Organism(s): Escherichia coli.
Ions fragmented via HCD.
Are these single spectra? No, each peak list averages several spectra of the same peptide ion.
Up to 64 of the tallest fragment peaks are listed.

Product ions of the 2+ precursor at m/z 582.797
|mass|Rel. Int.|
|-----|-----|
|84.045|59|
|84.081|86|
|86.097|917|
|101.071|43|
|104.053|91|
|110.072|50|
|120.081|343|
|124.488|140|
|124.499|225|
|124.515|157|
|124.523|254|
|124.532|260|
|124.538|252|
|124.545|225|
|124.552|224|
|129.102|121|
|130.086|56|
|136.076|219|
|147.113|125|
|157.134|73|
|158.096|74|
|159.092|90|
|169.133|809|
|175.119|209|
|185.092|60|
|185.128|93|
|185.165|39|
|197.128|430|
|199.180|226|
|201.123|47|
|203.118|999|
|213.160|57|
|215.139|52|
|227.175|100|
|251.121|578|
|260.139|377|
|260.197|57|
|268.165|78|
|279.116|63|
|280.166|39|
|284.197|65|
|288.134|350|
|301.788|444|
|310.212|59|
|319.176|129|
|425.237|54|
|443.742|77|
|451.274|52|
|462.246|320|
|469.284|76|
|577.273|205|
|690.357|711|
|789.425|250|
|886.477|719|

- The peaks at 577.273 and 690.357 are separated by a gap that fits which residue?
  The step is 113.084; leucine or isoleucine (L/I) has residue mass 113.084 and matches it.

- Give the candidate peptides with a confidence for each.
  FMPVLDWTR
Match probability: 0.99
Other contenders: none found

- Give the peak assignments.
  Imm-L/I (86.10), y7 (886.48), y5 (690.36), a2 (251.12), Imm-F (120.08), y3 (462.25), y6 (789.43), y1 (175.12), y4 (577.27), Imm-M (104.05), Imm-W (159.09), y7^2+ (443.74), b2 (279.12), int. PVL (310.21), int. PVLD (425.24)